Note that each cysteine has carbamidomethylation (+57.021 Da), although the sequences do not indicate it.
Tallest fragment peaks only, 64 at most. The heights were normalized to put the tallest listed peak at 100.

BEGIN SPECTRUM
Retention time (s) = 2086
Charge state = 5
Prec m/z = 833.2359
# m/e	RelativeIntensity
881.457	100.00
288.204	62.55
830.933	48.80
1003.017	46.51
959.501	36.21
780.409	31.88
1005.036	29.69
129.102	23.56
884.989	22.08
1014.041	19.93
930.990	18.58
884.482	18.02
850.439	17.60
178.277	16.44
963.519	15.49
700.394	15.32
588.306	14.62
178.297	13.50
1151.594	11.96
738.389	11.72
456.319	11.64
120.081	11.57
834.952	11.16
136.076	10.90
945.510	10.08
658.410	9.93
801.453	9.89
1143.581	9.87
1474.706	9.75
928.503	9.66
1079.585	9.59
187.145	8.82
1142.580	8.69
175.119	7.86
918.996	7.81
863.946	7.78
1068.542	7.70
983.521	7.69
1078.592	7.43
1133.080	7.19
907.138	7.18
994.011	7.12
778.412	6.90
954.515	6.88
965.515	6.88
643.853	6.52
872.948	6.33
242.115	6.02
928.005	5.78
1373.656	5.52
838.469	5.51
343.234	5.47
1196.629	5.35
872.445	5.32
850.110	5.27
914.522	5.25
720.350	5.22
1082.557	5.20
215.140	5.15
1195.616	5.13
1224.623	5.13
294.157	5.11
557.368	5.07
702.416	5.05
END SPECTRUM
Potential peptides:
  TLKLTTPTYGDLNHLVSATMSGVTTCLRFPGQLNADLR	99%
Mods: only the fixed ones | Elemental formula: C181H297N51O57S2 | Error: +1.9 ppm | Explained intensity: 75% | Cleavages seen: 23 of 37 | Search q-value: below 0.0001 | Neutral mass: 4161.143 Da | Order not fixed by the main ion series: T1-L2, P7-H14, R28-F29, P30-L33, N34-D36
Labelled peaks: y15(2+) at 881.46, y2 at 288.20, y14(2+) at 830.93, y18(2+) at 1003.02, y17(2+) at 959.50, y13(2+) at 780.41, b19-H2O(2+) at 1005.04, b16(2+) isotope at 884.99, b19(2+) at 1014.04, y16(2+) at 930.99, b16(2+) at 884.48, b18(2+) at 963.52, y12(2+) at 700.39, y5 at 588.31, b22(2+) at 1151.59, b4 at 456.32, immonium F at 120.08, b15(2+) at 834.95, immonium Y at 136.08, b6 at 658.41, b17(2+) isotope at 928.50, a2 at 187.15, b22-H2O(2+) at 1142.58, y1 at 175.12, b17-H2O(2+) at 919.00, y19(2+) at 1068.54, y9 at 983.52, y18-H2O(2+) at 994.01, b14(2+) at 778.41, b18-H2O(2+) at 954.52, y9-H2O at 965.52, y11(2+) at 643.85, y15-NH3(2+) at 872.95, b17(2+) at 928.01, b3 at 343.23, y15-H2O(2+) at 872.45, b2 at 215.14, b5 at 557.37

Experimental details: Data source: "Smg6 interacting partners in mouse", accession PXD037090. The material is from Mus musculus. Conditions of this sample: material: chromatoid body from testis; genotype: control (Smg6 floxed, Ngn3-Cre negative); extract: DDX4 immunoprecipitation (chromatoid body isolation). Proteolysis: trypsin. MS/MS on LTQ Orbitrap Elite, fragmentation by HCD.